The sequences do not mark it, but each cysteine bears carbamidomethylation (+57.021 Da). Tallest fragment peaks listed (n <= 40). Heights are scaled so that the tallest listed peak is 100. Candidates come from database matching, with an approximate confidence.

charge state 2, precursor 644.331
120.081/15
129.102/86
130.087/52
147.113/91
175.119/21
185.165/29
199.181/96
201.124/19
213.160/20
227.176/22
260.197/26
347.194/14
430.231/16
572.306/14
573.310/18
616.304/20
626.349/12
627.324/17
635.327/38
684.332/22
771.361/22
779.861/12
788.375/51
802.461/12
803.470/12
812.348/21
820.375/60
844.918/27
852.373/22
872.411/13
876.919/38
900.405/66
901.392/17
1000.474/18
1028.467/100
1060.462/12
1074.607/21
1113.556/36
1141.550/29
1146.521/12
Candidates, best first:
1. (+42.01)-VRQEESEQIK	0.45
2. other	0.55
Precursor neutral mass: 1286.647 Da
Ion assignments: 1028.467 (b8+); 147.113 (y1+); 129.102 (y1-H2O+); 900.405 (b7+); 130.087 (y1-NH3+); 635.327 (prec-H2O++); 1113.556 (a9+); 1141.550 (b9+); 260.197 (y2+); 771.361 (b6+); 684.332 (b5+); 1000.474 (a8+); 872.411 (a7+)

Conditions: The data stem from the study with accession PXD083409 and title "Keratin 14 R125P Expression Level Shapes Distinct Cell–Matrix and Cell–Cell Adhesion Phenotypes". This one is from Homo sapiens. Sample details: material: integrin adhesion complexes from keratinocytes; time: 72 h culture; extract: DTBP-crosslinked integrin adhesion complex isolation, in-gel trypsin digestion. Cleavage enzyme: trypsin. Instrument used: Q Exactive HF.